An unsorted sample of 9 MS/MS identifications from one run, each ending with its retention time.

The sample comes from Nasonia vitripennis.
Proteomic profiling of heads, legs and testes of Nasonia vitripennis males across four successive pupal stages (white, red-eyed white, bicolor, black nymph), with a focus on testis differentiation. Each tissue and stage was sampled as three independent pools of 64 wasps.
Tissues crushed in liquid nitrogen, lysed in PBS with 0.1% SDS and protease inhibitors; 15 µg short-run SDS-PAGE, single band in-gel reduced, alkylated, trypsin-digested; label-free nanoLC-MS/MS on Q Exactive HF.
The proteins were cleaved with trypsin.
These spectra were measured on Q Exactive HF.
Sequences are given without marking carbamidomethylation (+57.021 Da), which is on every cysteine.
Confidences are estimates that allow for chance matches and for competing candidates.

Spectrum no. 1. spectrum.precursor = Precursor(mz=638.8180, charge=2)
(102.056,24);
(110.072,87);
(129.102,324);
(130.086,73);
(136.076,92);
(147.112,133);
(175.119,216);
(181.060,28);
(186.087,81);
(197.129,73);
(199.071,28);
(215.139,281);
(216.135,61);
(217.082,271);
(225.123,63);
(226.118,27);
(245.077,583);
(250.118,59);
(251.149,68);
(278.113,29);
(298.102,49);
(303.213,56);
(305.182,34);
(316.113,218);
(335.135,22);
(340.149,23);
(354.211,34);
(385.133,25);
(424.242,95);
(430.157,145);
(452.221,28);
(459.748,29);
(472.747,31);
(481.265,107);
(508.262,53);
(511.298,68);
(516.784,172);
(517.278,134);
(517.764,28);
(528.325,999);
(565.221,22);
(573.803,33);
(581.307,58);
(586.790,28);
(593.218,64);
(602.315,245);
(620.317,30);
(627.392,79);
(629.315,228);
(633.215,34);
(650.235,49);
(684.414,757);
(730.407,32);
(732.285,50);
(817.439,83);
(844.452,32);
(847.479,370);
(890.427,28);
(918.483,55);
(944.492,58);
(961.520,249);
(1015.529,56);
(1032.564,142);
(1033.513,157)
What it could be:
* DEANYGVPQKR [almost certain]
Peak annotations: y1 = 175.119; y2 = 303.213; y4 = 528.325; y5 = 627.392; y6 = 684.414; y7 = 847.479; y7++ = 424.242; y8 = 961.520; y8++ = 481.265; y9 = 1032.564; y9++ = 516.784; y10++ = 581.307; b2 = 245.077; b3 = 316.113; b4 = 430.157; b5 = 593.218; b6 = 650.235; y4-NH3 = 511.298; y8-NH3 = 944.492; y8-NH3++ = 472.747; y9-NH3 = 1015.529; y9-NH3++ = 508.262; b3-H2O = 298.102; b6-NH3 = 633.215; b7-NH3 = 732.285; a2 = 217.082; internal AN = 186.087; internal VP = 197.129; internal PQ = 226.118; internal NY-CO = 250.118; internal NY = 278.113; internal NYG = 335.135; internal PQK = 354.211; immonium E = 102.056; immonium Y = 136.076
tR = 19.9 min

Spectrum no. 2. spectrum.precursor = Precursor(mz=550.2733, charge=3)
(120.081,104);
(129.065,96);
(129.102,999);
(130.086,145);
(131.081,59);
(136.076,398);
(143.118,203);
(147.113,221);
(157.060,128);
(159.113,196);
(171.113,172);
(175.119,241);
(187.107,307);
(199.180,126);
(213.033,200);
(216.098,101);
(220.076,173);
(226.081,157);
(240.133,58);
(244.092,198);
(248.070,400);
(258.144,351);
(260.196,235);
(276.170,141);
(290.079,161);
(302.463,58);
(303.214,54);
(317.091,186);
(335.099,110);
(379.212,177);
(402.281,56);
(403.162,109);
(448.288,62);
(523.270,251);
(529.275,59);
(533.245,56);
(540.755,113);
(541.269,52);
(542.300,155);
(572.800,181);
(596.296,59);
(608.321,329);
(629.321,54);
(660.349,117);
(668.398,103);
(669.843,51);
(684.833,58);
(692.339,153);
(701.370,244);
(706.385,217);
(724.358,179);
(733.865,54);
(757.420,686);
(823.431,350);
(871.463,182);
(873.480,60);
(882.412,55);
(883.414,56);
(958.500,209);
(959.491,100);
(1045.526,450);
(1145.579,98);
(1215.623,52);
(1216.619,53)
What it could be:
* SCSVAVSSNPEEVRK [highly likely]
Peak annotations: y1 = 147.113; y2 = 303.214; y3 = 402.281; y6 = 757.420; y6++ = 379.212; y7 = 871.463; y8 = 958.500; y9 = 1045.526; y9++ = 523.270; y10++ = 572.800; y11 = 1215.623; y11++ = 608.321; y13++ = 701.370; b2 = 248.070; b3 = 335.099; y1-H2O = 129.102; y1-NH3 = 130.086; b3-H2O = 317.091; a2 = 220.076; internal SVA-H2O = 240.133; internal SVA = 258.144; y11 M+1 = 1216.619
tR = 22.5 min

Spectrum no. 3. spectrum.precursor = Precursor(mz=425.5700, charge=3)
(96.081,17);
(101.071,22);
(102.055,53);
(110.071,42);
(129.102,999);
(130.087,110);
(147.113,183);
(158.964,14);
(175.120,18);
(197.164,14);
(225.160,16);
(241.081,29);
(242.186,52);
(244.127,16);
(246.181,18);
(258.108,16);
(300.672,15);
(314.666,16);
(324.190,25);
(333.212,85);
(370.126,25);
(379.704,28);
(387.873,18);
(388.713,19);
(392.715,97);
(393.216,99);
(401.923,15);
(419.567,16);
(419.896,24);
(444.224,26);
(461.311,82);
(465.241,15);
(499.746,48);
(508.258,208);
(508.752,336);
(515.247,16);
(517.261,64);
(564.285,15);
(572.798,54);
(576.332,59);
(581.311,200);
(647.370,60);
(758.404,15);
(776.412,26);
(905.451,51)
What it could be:
* LKQEEADKSVK [almost certain]
Peak annotations: y1 = 147.113; y2 = 246.181; y3 = 333.212; y4 = 461.311; y5 = 576.332; y6 = 647.370; y6++ = 324.190; y7 = 776.412; y7++ = 388.713; y8 = 905.451; y9++ = 517.261; y10++ = 581.311; y10+++ = 387.873; b2 = 242.186; b5++ = 314.666; y1-H2O = 129.102; y1-NH3 = 130.087; y7-H2O = 758.404; y7-H2O++ = 379.704; y8-H2O++ = 444.224; y9-H2O++ = 508.258; y9-NH3++ = 508.752; y10-NH3++ = 572.798; b2-NH3 = 225.160; parent-H2O+++ = 419.567; parent-NH3+++ = 419.896; internal DK = 244.127; internal QE = 258.108; internal KQEE = 515.247; immonium Q = 101.071; immonium E = 102.055
tR = 7.0 min

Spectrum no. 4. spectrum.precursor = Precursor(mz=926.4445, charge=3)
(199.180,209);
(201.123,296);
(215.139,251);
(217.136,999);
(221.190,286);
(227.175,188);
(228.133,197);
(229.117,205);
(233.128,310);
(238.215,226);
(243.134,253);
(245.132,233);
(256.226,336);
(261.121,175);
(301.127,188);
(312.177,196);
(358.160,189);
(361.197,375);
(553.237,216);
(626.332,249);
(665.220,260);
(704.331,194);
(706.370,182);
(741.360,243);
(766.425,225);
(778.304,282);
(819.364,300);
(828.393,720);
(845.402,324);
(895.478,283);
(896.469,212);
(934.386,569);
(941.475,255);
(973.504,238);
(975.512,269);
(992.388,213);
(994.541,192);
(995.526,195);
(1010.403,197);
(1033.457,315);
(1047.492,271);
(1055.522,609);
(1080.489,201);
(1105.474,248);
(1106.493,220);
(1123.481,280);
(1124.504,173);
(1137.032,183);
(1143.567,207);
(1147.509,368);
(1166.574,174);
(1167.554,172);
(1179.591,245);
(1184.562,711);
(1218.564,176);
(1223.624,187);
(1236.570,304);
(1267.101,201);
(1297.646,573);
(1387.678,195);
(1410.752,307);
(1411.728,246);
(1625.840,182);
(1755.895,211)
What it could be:
* MIPYCDEIMTLLLENLSDNTVHR [almost certain]
Peak annotations: y2 = 312.177; y5 = 626.332; y6 = 741.360; y7 = 828.393; y8 = 941.475; y9 = 1055.522; y10 = 1184.562; y11 = 1297.646; y15 = 1755.895; y19++ = 1137.032; y20++ = 1218.564; y21++ = 1267.101; b2 = 245.132; a2 = 217.136; internal DEI = 358.160; internal PYCDE = 665.220; internal PYCDEI = 778.304
tR = 90.5 min

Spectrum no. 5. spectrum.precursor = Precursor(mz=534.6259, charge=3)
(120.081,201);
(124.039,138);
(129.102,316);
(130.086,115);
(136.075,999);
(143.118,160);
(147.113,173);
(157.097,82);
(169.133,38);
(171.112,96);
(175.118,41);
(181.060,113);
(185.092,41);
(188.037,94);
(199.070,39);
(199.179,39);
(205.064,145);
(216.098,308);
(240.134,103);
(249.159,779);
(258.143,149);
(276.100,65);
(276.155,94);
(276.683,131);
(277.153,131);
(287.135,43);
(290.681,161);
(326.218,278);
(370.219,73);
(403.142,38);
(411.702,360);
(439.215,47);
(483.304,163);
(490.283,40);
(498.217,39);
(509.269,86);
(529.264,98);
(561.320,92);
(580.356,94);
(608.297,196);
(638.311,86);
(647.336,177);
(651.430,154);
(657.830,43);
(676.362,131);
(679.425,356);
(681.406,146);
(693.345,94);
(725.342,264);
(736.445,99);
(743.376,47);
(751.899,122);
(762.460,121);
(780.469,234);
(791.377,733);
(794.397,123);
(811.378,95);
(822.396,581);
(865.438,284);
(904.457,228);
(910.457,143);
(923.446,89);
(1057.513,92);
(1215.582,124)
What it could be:
* VGGRIPVTPSESFQK [almost certain]
Peak annotations: y1 = 147.113; y4 = 509.269; y5 = 638.311; y6 = 725.342; y7 = 822.396; y7++ = 411.702; y8 = 923.446; y14++ = 751.899; b2 = 157.097; b4 = 370.219; b5 = 483.304; b6 = 580.356; b6++ = 290.681; b7 = 679.425; b8 = 780.469; y1-NH3 = 130.086; y2-NH3 = 258.143; b8-H2O = 762.460; a2 = 129.102; a7 = 651.430; immonium F = 120.081
Further peaks fit a co-eluting peptide: SQAVSAFVEKDYEK (3+, m/z 534.27): b2 = 216.098; y2 = 276.155; b3 = 287.135; y3 = 439.215; y6 = 811.378; y8 = 1057.513; y10 = 1215.582
tR = 38.9 min

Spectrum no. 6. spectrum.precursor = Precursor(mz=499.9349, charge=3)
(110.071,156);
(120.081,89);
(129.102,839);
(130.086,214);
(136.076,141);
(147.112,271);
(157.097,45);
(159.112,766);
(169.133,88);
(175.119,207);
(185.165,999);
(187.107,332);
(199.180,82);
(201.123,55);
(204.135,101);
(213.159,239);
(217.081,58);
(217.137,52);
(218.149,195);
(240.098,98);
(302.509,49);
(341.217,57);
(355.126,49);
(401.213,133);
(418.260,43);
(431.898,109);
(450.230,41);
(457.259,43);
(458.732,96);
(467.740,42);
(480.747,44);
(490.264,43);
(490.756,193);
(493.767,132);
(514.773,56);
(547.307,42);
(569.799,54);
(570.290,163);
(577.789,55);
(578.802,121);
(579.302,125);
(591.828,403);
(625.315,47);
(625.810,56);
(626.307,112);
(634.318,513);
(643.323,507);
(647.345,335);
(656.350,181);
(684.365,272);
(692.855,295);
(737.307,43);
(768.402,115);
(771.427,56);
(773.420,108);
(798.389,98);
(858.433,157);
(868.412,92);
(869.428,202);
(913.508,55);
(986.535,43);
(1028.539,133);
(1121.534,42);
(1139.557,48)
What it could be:
* LVEQDTKHESLAK [almost certain]
Peak annotations: y1 = 147.112; y2 = 218.149; y4 = 418.260; y5 = 547.307; y6 = 684.365; y8 = 913.508; y8++ = 457.259; y9 = 1028.539; y9++ = 514.773; y10++ = 578.802; y11++ = 643.323; y12++ = 692.855; b2 = 213.159; y1-H2O = 129.102; y1-NH3 = 130.086; y2-NH3 = 201.123; y10-NH3 = 1139.557; y10-H2O++ = 569.799; y10-NH3++ = 570.290; y11-H2O++ = 634.318; a2 = 185.165; internal DT = 217.081; immonium H = 110.071; y10++ M+1 = 579.302
tR = 14.4 min

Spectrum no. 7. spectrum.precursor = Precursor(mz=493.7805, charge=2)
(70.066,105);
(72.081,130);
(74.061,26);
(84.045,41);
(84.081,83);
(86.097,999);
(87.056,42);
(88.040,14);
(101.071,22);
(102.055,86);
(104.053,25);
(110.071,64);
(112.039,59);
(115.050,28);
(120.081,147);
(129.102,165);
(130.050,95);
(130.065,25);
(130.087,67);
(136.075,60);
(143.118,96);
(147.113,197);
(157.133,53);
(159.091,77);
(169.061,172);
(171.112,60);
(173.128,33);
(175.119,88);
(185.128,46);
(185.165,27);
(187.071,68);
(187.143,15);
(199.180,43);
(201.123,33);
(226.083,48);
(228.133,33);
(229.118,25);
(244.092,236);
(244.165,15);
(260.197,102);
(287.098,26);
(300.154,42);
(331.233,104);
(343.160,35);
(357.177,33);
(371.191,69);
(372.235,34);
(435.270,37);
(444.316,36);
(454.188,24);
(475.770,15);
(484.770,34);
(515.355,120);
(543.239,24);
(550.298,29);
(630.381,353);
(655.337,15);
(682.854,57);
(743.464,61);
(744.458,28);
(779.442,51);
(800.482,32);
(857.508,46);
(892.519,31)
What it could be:
* [Acetyl]-SGGLDALALK [almost certain]
Peak annotations: y1 = 147.113; y2 = 260.197; y3 = 331.233; y4 = 444.316; y5 = 515.355; y6 = 630.381; y7 = 743.464; y7++ = 372.235; y8 = 800.482; y9 = 857.508; b1 = 130.050; b2 = 187.071; b3 = 244.092; b4 = 357.177; b6 = 543.239; y1-H2O = 129.102; y1-NH3 = 130.087; b2-H2O = 169.061; b3-H2O = 226.083; b5-H2O = 454.188; a1 = 102.055; parent-H2O++ = 484.770; internal GG-CO = 87.056; internal GG = 115.050; internal GL-CO = 143.118; internal AL-CO = 157.133; internal GL = 171.112; internal AL = 185.128; internal LD-CO = 201.123; internal GGL = 228.133; internal LD = 229.118; internal LDA = 300.154; internal GGLD = 343.160; internal DALA = 371.191; immonium K-NH3 = 84.081; immonium L/I = 86.097; immonium D = 88.040
tR = 77.8 min

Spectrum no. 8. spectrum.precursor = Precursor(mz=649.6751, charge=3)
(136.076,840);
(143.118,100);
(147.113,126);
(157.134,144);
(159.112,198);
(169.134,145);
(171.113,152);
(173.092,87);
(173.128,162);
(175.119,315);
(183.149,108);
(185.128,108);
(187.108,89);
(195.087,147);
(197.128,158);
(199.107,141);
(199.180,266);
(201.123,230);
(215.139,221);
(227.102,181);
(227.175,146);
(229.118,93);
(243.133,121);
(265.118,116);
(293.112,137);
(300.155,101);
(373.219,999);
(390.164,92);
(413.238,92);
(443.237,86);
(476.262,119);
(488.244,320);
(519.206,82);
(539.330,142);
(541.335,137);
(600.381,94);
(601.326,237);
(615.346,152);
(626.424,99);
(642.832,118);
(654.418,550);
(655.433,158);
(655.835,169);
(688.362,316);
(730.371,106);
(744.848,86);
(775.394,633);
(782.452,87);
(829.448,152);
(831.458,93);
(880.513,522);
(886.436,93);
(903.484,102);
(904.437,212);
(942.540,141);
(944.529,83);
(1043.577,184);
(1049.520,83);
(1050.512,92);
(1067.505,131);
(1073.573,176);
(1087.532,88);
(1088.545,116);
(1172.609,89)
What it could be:
* KLGLEIPEYESSLDPTR [almost certain]
Peak annotations: y1 = 175.119; y3 = 373.219; y4 = 488.244; y5 = 601.326; y6 = 688.362; y7 = 775.394; y8 = 904.437; y9 = 1067.505; b5 = 541.335; b6 = 654.418; b8 = 880.513; b9 = 1043.577; b10 = 1172.609; a6 = 626.424; internal LG-CO = 143.118; internal LG = 171.113; internal SL-CO = 173.128; internal PT = 199.107; internal SL = 201.123; internal LE-CO = 215.139; internal PE = 227.102; internal LD = 229.118; internal LE = 243.133; internal EY-CO = 265.118; internal EY = 293.112; internal GLE = 300.155; internal PEY = 390.164; internal LGLE = 413.238; internal PEYE = 519.206; immonium Y = 136.076
tR = 68.4 min

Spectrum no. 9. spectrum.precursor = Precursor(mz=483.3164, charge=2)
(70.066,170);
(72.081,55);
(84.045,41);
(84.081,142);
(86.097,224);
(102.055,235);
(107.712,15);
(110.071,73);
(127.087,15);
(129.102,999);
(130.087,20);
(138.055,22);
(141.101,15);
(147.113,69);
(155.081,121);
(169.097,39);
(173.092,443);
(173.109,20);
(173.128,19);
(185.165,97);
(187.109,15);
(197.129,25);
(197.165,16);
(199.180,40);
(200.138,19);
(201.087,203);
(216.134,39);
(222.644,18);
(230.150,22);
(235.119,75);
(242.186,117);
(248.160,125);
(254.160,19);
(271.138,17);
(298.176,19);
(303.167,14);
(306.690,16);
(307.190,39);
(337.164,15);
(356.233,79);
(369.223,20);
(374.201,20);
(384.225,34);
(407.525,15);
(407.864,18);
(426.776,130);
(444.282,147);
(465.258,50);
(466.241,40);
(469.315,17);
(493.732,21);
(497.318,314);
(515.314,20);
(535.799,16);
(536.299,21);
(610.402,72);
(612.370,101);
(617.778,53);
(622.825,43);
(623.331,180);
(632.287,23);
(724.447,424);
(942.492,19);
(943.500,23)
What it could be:
* LKNIPRPK [almost certain]
Peak annotations: y1 = 147.113; y4 = 497.318; y5 = 610.402; y6 = 724.447; y7++ = 426.776; b2 = 242.186; b3 = 356.233; b4 = 469.315; y1-H2O = 129.102; y1-NH3 = 130.087; immonium P = 70.066; immonium K-NH3 = 84.081; immonium L/I = 86.097
tR = 13.2 min